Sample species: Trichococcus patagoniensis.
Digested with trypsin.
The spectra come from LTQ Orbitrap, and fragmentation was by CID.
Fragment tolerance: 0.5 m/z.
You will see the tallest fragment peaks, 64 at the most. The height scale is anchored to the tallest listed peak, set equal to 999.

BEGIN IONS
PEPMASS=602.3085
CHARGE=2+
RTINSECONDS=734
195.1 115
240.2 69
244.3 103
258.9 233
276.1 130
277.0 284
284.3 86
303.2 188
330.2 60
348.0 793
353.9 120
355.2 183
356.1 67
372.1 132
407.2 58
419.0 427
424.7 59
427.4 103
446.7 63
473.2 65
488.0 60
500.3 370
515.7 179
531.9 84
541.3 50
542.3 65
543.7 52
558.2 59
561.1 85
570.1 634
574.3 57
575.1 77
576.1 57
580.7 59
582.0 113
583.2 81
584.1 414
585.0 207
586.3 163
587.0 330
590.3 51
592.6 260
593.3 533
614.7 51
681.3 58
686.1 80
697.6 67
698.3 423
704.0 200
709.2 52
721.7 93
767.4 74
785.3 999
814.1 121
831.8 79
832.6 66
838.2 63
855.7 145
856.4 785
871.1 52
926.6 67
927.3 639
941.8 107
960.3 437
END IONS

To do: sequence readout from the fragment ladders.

The precursor has m/z 602.3085 and charge 2+, which gives a neutral mass of 1202.602 Da.

y series, C-terminal end first, starting from the mass of water plus a proton (19.018):
y2 244.3: +225.3 = perhaps K/Q + P (order unknown)
y3 372.1: +127.8 = K/Q
y4 500.3: +128.2 = K/Q
y6 698.3: +198.0 = perhaps P + T, or V + V (order unknown)
y7 785.3: +87.0 = S
y8 856.4: +71.1 = A
y9 927.3: +70.9 = A
Remainder from the last y ion to MH+: 276.3 = perhaps E + F, or E + M(+15.99), or L/I + Y (order unknown)

Start at 1.007 (a proton) and follow the b series from the N-terminus:
b2 277.0: +276.0 = perhaps E + F, or E + M(+15.99), or L/I + Y (order unknown)
b3 348.0: +71.0 = A
b4 419.0: +71.0 = A
b(n) 704.0: +285.0 = perhaps E + R, or V + W (order unknown)
b(n) 960.3: +256.3 = possibly K/Q + K/Q
Last b ion to whole peptide (MH+, less water): 225.3 = perhaps K/Q + P (order unknown)

Combined: <gap 276.0>AAS<gap 198.0>(K/Q)(K/Q)<gap 225.3>. These steps give only the mass of each gap.

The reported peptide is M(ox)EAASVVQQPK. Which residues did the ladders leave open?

M(ox)E weighs 276.078, for the gap of 276.0.
VV weighs 198.137, for the gap of 198.0.
PK weighs 225.148, for the gap of 225.3.
Whole peptide: calculated 1202.597 Da, measured 1202.602.

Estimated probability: 0.99
Fragment assignments:
- y2+, 244.3
- y3+, 372.1
- y4+, 500.3
- y6+, 698.3
- y7+, 785.3
- y8+, 856.4
- y9+, 927.3
- b2+, 277.0
- b3+, 348.0
- b4+, 419.0
- b7+, 704.0
- b9+, 960.3
- y6-NH3+, 681.3
- y7-H2O+, 767.4
- b2-H2O+, 258.9
- b5-H2O+, 488.0
- b7-H2O+, 686.1
- b8-H2O+, 814.1
- precursor-H2O++, 593.3